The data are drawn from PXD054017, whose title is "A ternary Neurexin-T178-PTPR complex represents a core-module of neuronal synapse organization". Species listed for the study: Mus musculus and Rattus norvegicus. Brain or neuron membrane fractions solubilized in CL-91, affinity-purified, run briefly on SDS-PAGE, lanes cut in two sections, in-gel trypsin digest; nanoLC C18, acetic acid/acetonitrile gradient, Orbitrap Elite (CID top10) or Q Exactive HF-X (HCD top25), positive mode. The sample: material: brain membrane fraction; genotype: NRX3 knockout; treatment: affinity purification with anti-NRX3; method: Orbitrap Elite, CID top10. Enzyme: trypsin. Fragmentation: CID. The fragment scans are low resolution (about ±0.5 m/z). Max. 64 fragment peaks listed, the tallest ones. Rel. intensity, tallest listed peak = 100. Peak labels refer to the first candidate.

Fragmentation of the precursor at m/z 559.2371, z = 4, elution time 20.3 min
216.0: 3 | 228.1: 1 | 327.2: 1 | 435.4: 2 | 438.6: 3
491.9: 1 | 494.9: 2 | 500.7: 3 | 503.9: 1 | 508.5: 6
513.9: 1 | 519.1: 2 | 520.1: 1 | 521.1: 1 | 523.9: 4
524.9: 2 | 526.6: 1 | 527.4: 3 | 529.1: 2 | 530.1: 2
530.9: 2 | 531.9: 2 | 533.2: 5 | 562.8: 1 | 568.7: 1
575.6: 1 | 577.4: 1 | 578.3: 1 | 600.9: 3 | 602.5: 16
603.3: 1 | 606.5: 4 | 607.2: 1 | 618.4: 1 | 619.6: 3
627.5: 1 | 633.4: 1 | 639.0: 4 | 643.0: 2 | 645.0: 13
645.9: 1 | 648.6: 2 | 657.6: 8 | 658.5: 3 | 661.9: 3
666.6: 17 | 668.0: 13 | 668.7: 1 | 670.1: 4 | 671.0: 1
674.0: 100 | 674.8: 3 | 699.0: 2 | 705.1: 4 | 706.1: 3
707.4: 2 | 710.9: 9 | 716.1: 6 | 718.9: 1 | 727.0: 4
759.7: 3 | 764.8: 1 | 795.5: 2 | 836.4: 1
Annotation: 216.0 b2; 645.0 b6; 645.9 b6 iso1; 668.0 y17-NH3^3 or y17-H2O^3; 674.0 y17^3 or b13-H2O^2
Leading candidate: SQSDINHNTSGSHYENC(cam)QR
Est. probability: 99%
Other contenders: nothing close
Modified residues: carbamidomethylation on C17
Molecular formula: C87H132N32O36S
Precursor mass error: -0.4 ppm
Bond coverage: 2 of 18
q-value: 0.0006
Measured neutral mass: 2232.919 Da
Residues the ladder does not order: S1-Q2, S3-N6, H7-R19